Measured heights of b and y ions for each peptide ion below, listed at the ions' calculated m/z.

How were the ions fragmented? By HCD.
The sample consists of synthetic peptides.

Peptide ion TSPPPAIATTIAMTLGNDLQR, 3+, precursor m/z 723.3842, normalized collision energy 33
175.119 42 y1
189.087 13 b2
286.140 10 b3
303.178 8 y2
383.193 8 b4
408.222 7 y7 2+
416.262 20 y3
645.331 13 y5
702.353 100 y6
815.437 32 y7
916.485 35 y8
1047.525 18 y9
1118.562 16 y10

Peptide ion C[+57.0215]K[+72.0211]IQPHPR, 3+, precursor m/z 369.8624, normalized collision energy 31
136.589 1 y2 2+
175.119 21 y1
205.119 8 y3 2+
253.645 37 y4 2+
272.172 83 y2
317.675 5 y5 2+
374.217 12 y6 2+
409.231 20 y3
418.708 1 b6 2+
506.283 100 y4
602.297 1 b4
634.342 9 y5
747.426 2 y6

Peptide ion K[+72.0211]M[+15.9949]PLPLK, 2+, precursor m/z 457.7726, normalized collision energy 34
147.113 38 y1
260.197 11 y2
279.651 1 b4 2+
284.197 4 y5 2+
348.159 28 b2
357.250 100 y3
445.212 6 b3
470.334 8 y4
558.296 30 b4
567.386 52 y5
655.348 3 b5
714.422 3 y6

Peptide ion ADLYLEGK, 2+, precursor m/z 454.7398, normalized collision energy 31
147.113 25 y1
187.071 56 b2
204.134 71 y2
300.155 26 b3
333.177 42 y3
361.708 5 y6 2+
446.261 78 y4
463.219 6 b4
576.303 3 b5
609.324 100 y5
722.408 53 y6
837.435 31 y7

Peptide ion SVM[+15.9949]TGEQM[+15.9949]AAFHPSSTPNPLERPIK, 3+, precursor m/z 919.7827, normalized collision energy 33
147.113 25 y1
187.108 31 b2
260.197 15 y2
334.143 29 b3
513.351 12 y4
532.317 11 y9 2+
718.399 32 y13 2+
786.928 10 y14 2+
852.530 26 y7
895.981 17 y16 2+
931.500 21 y17 2+
1005.017 18 y18 2+
1063.626 41 y9
1069.047 8 y19 2+
1162.079 36 y21 2+
1212.602 28 y22 2+
1251.706 10 y11
1286.120 9 y23 2+
1338.738 15 y12
1435.790 100 y13
1572.849 16 y14

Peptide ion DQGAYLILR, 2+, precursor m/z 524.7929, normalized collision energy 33
175.119 16 y1
244.093 24 b2
288.203 11 y2
301.114 19 b3
339.221 1 y5 2+
372.151 2 b4
401.287 16 y3
514.371 26 y4
535.215 1 b5
677.434 41 y5
748.472 13 y6
805.493 100 y7

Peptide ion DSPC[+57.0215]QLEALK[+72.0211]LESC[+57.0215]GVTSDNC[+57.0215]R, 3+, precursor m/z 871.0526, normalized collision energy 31
175.119 100 y1
203.066 25 b2
564.219 10 y4
699.293 3 y12 2+
701.292 16 b6
752.299 36 y6
852.384 22 b14 2+
891.411 21 y15 2+
908.389 89 y8
1024.469 15 b18 2+
1081.983 9 b19 2+
1156.519 15 y19 2+
1214.572 5 b10

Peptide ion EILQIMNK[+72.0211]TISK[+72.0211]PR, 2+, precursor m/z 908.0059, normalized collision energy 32
175.119 66 y1
243.134 100 b2
272.172 93 y2
356.218 32 b3
472.288 39 y3
484.277 40 b4
559.320 63 y4
597.361 7 b5
666.371 3 y10 2+
672.404 17 y5
728.401 3 b6
773.452 91 y6
786.943 7 y12 2+
973.568 39 y7
1042.560 8 b8
1087.611 40 y8
1218.651 97 y9
1256.692 1 b10
1331.735 54 y10
1343.724 1 b11
1459.794 17 y11
1543.840 2 b12
1572.878 9 y12

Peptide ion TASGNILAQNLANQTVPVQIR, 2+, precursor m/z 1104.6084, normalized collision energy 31
173.092 2 b2
175.119 9 y1
260.124 1 b3
288.203 6 y2
317.146 1 b4
416.262 10 y3
431.188 5 b5
515.330 2 y4
544.273 12 b6
563.322 1 y10 2+
612.383 100 y5
657.357 5 b7
676.886 1 y12 2+
711.451 9 y6
728.394 4 b8
740.915 1 y13 2+
776.434 1 y14 2+
812.499 8 y7
856.452 3 b9
889.518 1 y16 2+
940.557 5 y8
970.495 2 b10
1054.600 9 y9
1083.579 5 b11
1125.637 14 y10
1154.616 2 b12
1238.722 7 y11
1268.659 1 b13
1352.765 9 y12
1396.718 1 b14
1480.823 9 y13
1497.766 1 b15
1551.860 11 y14
1596.834 1 b16
1664.944 7 y15
1693.887 1 b17
1778.028 1 y16